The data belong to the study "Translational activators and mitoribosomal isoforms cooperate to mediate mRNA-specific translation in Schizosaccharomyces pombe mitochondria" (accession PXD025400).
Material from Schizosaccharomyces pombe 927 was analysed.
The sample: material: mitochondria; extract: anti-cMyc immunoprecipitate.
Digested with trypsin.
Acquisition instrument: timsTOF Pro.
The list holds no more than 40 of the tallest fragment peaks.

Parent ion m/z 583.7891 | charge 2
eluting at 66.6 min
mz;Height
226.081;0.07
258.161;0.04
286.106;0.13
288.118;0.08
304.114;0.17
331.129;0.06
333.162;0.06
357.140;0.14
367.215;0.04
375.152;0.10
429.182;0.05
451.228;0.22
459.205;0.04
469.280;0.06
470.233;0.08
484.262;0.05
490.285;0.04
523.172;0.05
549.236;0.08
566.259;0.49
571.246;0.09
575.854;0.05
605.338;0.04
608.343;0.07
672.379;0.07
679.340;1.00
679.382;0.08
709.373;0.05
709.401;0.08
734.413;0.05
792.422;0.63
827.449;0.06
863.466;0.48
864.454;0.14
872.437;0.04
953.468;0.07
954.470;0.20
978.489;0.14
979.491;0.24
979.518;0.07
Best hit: STDALIDFER
Confidence: very strong, 99%
Precursor error: +1.8 ppm
Matched peaks: 451.228: y3, 566.259: y4, 679.340: y5, 792.422: y6, 863.466: y7, 978.489: y8, 304.114: b3, 375.152: b4, 549.236: y4-NH3, 286.106: b3-H2O, 357.140: b4-H2O, 470.233: b5-H2O, 288.118: int(TDA)